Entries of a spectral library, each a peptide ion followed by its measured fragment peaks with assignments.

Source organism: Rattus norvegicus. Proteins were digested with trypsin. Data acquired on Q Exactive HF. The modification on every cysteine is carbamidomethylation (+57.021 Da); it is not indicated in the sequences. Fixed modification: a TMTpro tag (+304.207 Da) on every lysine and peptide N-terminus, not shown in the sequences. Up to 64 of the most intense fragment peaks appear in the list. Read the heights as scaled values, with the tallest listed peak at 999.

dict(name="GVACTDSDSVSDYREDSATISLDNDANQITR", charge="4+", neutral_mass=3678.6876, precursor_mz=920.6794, mz=np.array([173.128, 175.119, 187.144, 201.123, 276.167, 389.251, 404.283, 461.304, 503.350, 517.309, 532.342, 590.383, 601.363, 631.353, 692.372, 702.390, 702.410, 793.420, 805.348, 817.416, 908.448, 914.433, 931.459, 995.479, 1007.407, 1029.461, 1046.487, 1159.573, 1179.528, 1197.539, 1207.523, 1229.577, 1246.603, 1250.631, 1359.685, 1498.667, 1679.885, 1683.897, 1776.063, 2061.900, 2130.921, 2148.933, 2164.016, 2182.037, 2191.975, 2201.958, 2219.977, 2275.996, 2284.989, 2293.022, 2303.006, 2321.016, 2366.072, 2384.098, 2406.101, 2416.082, 2434.100, 2503.123, 2521.134, 2570.197, 2585.396, 2685.225, 2741.512, 2758.529]), RelativeIntensity=np.array([131, 131, 57, 77, 172, 107, 65, 236, 62, 93, 456, 68, 96, 197, 334, 444, 79, 132, 67, 227, 293, 67, 492, 118, 122, 152, 811, 256, 239, 171, 57, 133, 539, 67, 70, 151, 63, 155, 105, 347, 99, 239, 68, 129, 205, 106, 695, 336, 75, 175, 999, 805, 88, 141, 100, 115, 203, 385, 182, 97, 64, 58, 184, 268]), label=["int. IS-CO", "y1", "", "int. IS", "y2", "y3", "", "b2", "", "y4", "b3", "", "", "y5", "b4", "y6", "", "b5", "", "y7", "b6", "y8-NH3", "y8", "b7", "", "y9-NH3", "y9", "y10", "b9-H2O", "b9", "", "y11-NH3", "y11", "", "y12", "b12", "", "", "", "b16", "b17-H2O", "b17", "y19-H2O", "y19", "a18", "b18-H2O", "b18", "", "", "a19", "b19-H2O", "b19", "y21-H2O", "y21", "a20", "b20-H2O", "b20", "b21-H2O", "b21", "y23", "", "y24", "", ""])
ID confidence: firm, 99%

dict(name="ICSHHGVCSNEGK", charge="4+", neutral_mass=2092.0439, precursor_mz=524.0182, mz=np.array([110.071, 116.017, 169.061, 175.119, 184.948, 189.866, 193.244, 194.648, 195.088, 218.347, 219.398, 225.662, 226.082, 226.164, 227.337, 227.346, 230.170, 254.675, 257.520, 294.157, 305.215, 323.225, 365.861, 388.288, 388.870, 401.715, 409.874, 411.730, 411.874, 417.876, 423.701, 442.213, 447.854, 451.320, 477.749, 484.755, 489.750, 508.342, 582.799, 619.373, 637.384, 657.819, 662.815, 716.390, 719.837, 774.427, 793.862, 802.421, 828.757, 911.484, 939.482, 996.500, 1010.800, 1061.158, 1067.575, 1095.570, 1112.594, 1162.570, 1201.748, 1227.604, 1233.612, 1255.600, 1456.674, 2095.170]), RelativeIntensity=np.array([249, 38, 53, 59, 35, 39, 37, 87, 62, 39, 35, 43, 43, 210, 49, 36, 116, 89, 35, 63, 367, 413, 97, 136, 56, 52, 39, 39, 74, 48, 41, 104, 51, 787, 93, 44, 57, 999, 194, 78, 171, 42, 143, 60, 101, 70, 41, 177, 40, 375, 207, 710, 41, 37, 889, 923, 86, 50, 38, 147, 156, 310, 394, 47]), label=["Imm-H", "", "", "", "", "", "", "", "int. HG", "", "", "", "", "y1 2+", "", "", "", "y2 2+", "", "int. HGV", "intact tag", "", "b7 3+", "", "", "b4 2+", "", "", "", "", "", "", "", "y1", "", "", "b6-H2O 2+", "y2", "", "y3-H2O", "y3", "", "b9-H2O 2+", "", "b10-H2O 2+", "a4", "", "b4", "", "a5", "b5", "b6", "", "", "a7", "b7", "", "", "", "a8", "", "b8", "b10", ""])
ID confidence: firm, 99%

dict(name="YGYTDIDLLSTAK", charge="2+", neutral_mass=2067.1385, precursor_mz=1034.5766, mz=np.array([110.071, 120.081, 136.076, 138.055, 168.066, 175.119, 186.076, 204.087, 230.170, 232.177, 233.180, 274.092, 305.215, 323.225, 325.187, 348.257, 349.184, 388.288, 390.304, 418.299, 440.283, 451.320, 468.278, 508.342, 522.357, 525.300, 623.405, 644.395, 660.369, 664.366, 688.363, 710.437, 720.422, 789.411, 823.521, 879.489, 904.438, 921.463, 936.605, 987.580, 1017.523, 1017.684, 1051.633, 1132.549, 1164.718, 1217.634, 1245.634, 1279.745, 1330.721, 1358.718, 1380.791, 1427.736, 1445.750, 1528.789, 1599.824, 1600.877, 1617.835, 1763.940, 1838.980, 1894.011, 1907.009, 1912.026, 2049.135, 2067.146]), RelativeIntensity=np.array([44, 55, 54, 132, 37, 36, 29, 84, 170, 36, 86, 41, 175, 91, 26, 36, 43, 55, 41, 133, 87, 314, 235, 48, 171, 102, 155, 29, 68, 26, 135, 348, 124, 87, 149, 26, 407, 28, 202, 79, 135, 35, 157, 531, 130, 34, 305, 50, 26, 244, 63, 52, 96, 62, 35, 97, 32, 37, 31, 79, 374, 438, 96, 999]), label=["", "", "Imm-Y", "", "", "", "", "", "", "", "", "", "intact tag", "", "", "", "", "", "", "", "a1", "y1", "b1", "", "y2", "b2", "y3", "", "a3", "", "b3", "y4", "", "b4", "y5", "", "b5", "", "y6", "", "b6", "", "y7", "b7", "y8", "a8", "b8", "y9", "a9", "b9", "y10", "b10-H2O", "b10", "b11-H2O", "b12-H2O", "y12", "b12", "", "", "", "", "", "", ""])
ID confidence: firm, 99%

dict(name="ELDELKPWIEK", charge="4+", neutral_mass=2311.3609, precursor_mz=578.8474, mz=np.array([110.071, 120.081, 125.071, 136.076, 159.092, 230.170, 232.177, 233.180, 245.077, 256.144, 272.176, 284.139, 304.211, 305.214, 388.288, 397.224, 405.314, 418.299, 434.257, 451.320, 461.304, 489.336, 494.298, 526.266, 546.394, 547.341, 561.371, 562.352, 565.363, 588.404, 645.427, 662.368, 675.436, 689.416, 692.444, 693.447, 716.438, 721.454, 763.416, 790.408, 791.411, 876.503, 879.526, 904.494, 921.521, 976.579, 1015.537, 1018.601, 1021.616, 1033.548, 1087.614, 1148.667, 1153.687, 1176.661, 1178.740, 1180.675, 1242.739, 1308.803, 1318.787, 1336.797, 1357.764, 1408.883, 1591.934, 1619.930]), RelativeIntensity=np.array([23, 57, 118, 25, 109, 70, 16, 23, 28, 234, 47, 293, 17, 307, 332, 34, 29, 58, 114, 262, 82, 117, 16, 16, 20, 95, 20, 134, 50, 56, 23, 246, 37, 27, 20, 372, 20, 33, 60, 23, 519, 29, 100, 102, 93, 258, 30, 17, 26, 49, 18, 18, 19, 80, 75, 164, 95, 223, 49, 999, 18, 26, 62, 47]), label=["", "", "", "", "Imm-W", "", "", "", "int. DE", "int. PW-CO", "", "int. PW", "", "intact tag", "", "int. PWI", "", "", "b1", "y1", "", "", "", "int. PWIE", "int. LK", "b2", "", "y2-H2O", "", "", "", "b3", "y3-H2O", "", "", "y3", "int. KPW", "", "a4", "", "b4", "a5", "y4", "b5", "", "y5", "", "", "", "", "", "", "", "", "", "", "", "a6", "b6-H2O", "b6", "", "y6", "a8", "b8"])
ID confidence: firm, 99%